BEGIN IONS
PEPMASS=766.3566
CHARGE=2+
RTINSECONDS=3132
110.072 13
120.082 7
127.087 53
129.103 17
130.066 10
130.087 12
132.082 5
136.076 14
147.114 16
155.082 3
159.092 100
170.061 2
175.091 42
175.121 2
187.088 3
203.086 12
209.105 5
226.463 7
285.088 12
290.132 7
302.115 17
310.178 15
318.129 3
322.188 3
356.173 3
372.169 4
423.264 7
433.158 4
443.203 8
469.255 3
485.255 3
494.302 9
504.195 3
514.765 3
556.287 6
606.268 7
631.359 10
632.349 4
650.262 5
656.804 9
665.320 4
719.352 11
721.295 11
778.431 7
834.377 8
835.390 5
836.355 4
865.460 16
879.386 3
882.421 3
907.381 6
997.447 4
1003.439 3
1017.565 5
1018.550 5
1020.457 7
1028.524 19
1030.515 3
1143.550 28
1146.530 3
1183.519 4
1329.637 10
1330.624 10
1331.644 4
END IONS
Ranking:
1) AMWDYSFHALYK	high
Modified residues: none | Chemical formula: C74H98N16O18S | Explained intensity: 66% | Bond coverage: 10 of 11 | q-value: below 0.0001 | Residues whose order the peaks leave open: A1-M2
Fragment annotation: 147.11 -> y1, 310.18 -> y2, 423.26 -> y3, 494.30 -> y4, 631.36 -> y5, 778.43 -> y6, 865.46 -> y7, 1028.52 -> y8, 514.77 -> y8++, 1143.55 -> y9, 1329.64 -> y10, 665.32 -> y10++, 203.09 -> b2, 504.20 -> b4, 129.10 -> y1-H2O, 130.09 -> y1-NH3, 656.80 -> y10-NH3++, 175.09 -> a2, 209.11 -> int. HA, 290.13 -> int. MW-CO, 302.12 -> int. WD, 318.13 -> int. MW, 322.19 -> int. HAL, 356.17 -> int. FHA, 372.17 -> int. SFH, 433.16 -> int. MWD, 443.20 -> int. SFHA, 469.26 -> int. FHAL, 485.26 -> int. HALY, 110.07 -> imm(H), 120.08 -> imm(F), 136.08 -> imm(Y), 159.09 -> imm(W)

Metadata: Proteolysis: trypsin. Fragmentation = HCD.